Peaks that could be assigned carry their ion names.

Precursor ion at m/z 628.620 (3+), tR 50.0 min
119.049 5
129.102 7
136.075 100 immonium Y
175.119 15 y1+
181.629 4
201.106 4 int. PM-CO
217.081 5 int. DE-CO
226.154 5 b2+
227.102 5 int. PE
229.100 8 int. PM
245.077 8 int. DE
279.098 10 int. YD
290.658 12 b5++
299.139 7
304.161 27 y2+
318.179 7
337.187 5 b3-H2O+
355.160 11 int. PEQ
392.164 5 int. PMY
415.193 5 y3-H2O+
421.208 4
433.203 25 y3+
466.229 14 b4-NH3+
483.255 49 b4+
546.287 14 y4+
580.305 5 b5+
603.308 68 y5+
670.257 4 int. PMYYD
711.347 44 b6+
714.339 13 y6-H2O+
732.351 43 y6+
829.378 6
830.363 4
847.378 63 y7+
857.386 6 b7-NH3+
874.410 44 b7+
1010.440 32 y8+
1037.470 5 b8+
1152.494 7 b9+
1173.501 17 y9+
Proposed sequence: KPEQPMYYDEGLEER, 0.99
Monoisotopic mass: 1882.8407 Da | Matched intensity: 94% | Backbone bonds with an ion: 12 of 14 | Precursor neutral mass: 1882.838 Da

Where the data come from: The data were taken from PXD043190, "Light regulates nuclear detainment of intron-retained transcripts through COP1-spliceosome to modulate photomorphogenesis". Material from Arabidopsis thaliana was analysed. Sample details: genotype: DCS3 overexpression (HA tag); treatment: immunoprecipitation bait DCS3 (HA tag). Proteins were proteolysed with trypsin. MS instrument: Orbitrap Fusion | fragmentation: HCD.